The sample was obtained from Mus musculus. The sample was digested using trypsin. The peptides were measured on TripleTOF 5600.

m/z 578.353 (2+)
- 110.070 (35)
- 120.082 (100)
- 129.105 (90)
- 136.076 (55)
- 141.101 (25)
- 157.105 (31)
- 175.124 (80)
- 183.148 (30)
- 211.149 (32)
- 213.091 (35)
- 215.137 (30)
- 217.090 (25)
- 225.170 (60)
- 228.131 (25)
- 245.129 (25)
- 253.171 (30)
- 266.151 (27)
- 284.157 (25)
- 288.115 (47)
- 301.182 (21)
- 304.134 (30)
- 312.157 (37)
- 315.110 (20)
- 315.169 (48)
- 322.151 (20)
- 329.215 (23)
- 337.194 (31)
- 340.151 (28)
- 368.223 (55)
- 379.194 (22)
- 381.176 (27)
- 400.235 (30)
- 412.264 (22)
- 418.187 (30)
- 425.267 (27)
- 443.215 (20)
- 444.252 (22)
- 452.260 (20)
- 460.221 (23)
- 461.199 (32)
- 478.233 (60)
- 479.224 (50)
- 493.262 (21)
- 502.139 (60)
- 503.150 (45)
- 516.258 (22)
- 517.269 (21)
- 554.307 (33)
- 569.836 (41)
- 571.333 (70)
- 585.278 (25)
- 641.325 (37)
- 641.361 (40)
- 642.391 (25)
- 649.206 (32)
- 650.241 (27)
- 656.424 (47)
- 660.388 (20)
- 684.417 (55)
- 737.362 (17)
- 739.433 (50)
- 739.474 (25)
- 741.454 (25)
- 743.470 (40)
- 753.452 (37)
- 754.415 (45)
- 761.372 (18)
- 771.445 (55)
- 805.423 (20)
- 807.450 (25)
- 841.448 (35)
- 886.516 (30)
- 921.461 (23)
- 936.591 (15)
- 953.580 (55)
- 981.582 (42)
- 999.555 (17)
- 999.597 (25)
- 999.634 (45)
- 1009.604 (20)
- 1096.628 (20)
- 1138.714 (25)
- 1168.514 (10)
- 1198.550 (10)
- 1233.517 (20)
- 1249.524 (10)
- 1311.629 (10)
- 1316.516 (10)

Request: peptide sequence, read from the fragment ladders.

The precursor ion at m/z 578.353 carries charge 2+, so its neutral mass is 1154.691 Da.

y ions: C-terminus first, starting mass water plus a proton (19.018):
y? 642.391: +623.373 = a gap, not read here
y? 739.433: +97.042 = P
y? 886.516: +147.083 = F
y? 999.597: +113.081 = L/I
From the last y ion to the intact peptide (MH+): 156.10 = R

b ladder (N-terminus first), start = proton (1.007):
b? 571.333: +570.326 = a gap, not read here
b? 684.417: +113.084 = L/I
b? 771.445: +87.028 = S
b? 981.582: +210.137 = a gap, perhaps L/I + P
End of the b ladder to MH+ - H2O: 156.11 = R

b 571.333 plus y 642.391 differs from the neutral mass plus two protons by 57.02 = G

That gives RLFPGLS(210.137 Da)R; these steps do not settle the rest. I and L are not distinguished.

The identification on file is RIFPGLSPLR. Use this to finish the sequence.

Gap 210.137 -> PL (210.137)
Its calculated mass is 1154.692 Da, and the precursor gives 1154.691.

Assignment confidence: 99%
Peak assignments: 120.082 Imm-F, 368.223 y3-NH3, 400.235 b3-NH3, 554.307 b5-NH3, 569.836 precursor-NH3++, 571.333 b5, 642.391 y6, 656.424 a6, 684.417 b6, 739.433 y7, 754.415 b7-NH3, 771.445 b7, 886.516 y8, 981.582 b9, 999.597 y9